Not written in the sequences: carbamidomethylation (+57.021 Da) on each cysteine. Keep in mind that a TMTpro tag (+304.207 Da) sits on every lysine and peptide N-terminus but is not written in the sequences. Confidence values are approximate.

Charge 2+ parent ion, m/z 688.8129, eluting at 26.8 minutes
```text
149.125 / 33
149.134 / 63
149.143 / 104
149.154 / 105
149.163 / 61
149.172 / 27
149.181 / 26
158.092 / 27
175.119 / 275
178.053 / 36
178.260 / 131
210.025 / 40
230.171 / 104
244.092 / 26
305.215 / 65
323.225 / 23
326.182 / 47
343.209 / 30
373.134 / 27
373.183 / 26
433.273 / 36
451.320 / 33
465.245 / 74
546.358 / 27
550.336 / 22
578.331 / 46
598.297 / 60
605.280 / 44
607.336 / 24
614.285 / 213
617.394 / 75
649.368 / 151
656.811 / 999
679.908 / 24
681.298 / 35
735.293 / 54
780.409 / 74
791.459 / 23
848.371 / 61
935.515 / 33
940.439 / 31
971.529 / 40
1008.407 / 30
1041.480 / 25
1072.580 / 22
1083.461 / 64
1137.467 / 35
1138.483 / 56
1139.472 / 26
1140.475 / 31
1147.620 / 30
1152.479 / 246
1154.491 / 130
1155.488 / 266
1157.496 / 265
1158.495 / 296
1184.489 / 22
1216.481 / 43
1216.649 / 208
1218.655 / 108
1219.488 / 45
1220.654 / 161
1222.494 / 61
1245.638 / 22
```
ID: CIAMCM[+15.9949]DR (0.90)
Formula: C47[13C]7H94N14[15N]2O17S4
Calculated monoisotopic mass: 1375.6041 Da
Mass error: +5.2 ppm
Explained intensity: 33%
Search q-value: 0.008
Organism: Mus musculus
Precursor neutral mass: 1375.611 Da
Peak annotations:
- y1-17, 158.092
- y1, 175.119
- whole tag, 305.215
- y3-64, 373.183
- b1, 465.245
- a2, 550.336
- b2, 578.331
- b3, 649.368
- prec-64^2, 656.811
- y6-64, 735.293
- b4, 780.409
- b5, 940.439
- b7-18, 1184.489

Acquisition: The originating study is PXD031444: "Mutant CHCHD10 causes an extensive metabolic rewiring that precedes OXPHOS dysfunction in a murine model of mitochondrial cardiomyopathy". The sample derives from Mus musculus. Recorded for this sample: material: heart. Digest: trypsin. Precursors were fragmented using HCD; instrument: Orbitrap Fusion Lumos.